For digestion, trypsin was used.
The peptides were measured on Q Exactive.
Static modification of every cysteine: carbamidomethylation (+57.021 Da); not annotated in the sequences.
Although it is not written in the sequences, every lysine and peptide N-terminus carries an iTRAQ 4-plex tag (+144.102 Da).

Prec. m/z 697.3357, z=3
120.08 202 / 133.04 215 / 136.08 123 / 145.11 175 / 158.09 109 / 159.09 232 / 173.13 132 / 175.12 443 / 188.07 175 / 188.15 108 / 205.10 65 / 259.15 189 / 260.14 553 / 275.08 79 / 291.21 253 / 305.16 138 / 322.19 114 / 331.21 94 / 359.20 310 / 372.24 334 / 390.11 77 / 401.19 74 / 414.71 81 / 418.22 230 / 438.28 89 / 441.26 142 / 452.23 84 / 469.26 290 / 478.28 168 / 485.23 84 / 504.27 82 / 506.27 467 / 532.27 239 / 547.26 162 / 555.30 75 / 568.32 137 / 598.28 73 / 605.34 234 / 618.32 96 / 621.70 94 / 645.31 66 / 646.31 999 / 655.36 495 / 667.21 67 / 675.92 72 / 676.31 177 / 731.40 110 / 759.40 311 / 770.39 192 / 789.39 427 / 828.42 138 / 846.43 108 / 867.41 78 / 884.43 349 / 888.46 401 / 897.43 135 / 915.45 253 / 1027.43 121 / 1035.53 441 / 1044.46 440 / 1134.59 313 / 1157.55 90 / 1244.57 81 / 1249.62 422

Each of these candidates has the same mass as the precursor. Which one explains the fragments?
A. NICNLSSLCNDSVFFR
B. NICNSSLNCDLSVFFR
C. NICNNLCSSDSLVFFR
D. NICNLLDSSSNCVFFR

Best fit: A

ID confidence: 99%
Peak identities:
m/z 120.08: imm. F
m/z 133.04: imm. C(cam)
m/z 145.11: cleaved tag
m/z 158.09: y1-NH3+
m/z 175.12: y1+
m/z 259.15: b1+
m/z 275.08: internal CN
m/z 305.16: y2-NH3+
m/z 322.19: y2+
m/z 372.24: b2+
m/z 390.11: internal CND
m/z 452.23: y3-NH3+
m/z 469.26: y3+
m/z 504.27: a3+
m/z 532.27: b3+
m/z 568.32: y4+
m/z 618.32: a4+
m/z 646.31: b4+
m/z 655.36: y5+
m/z 731.40: a5+
m/z 759.40: b5+
m/z 770.39: y6+
m/z 828.42: b6-H2O+
m/z 846.43: b6+
m/z 867.41: y7-NH3+
m/z 884.43: y7+
m/z 915.45: b7-H2O+
m/z 1027.43: y8-NH3+
m/z 1044.46: y8+
m/z 1157.55: y9+
m/z 1244.57: y10+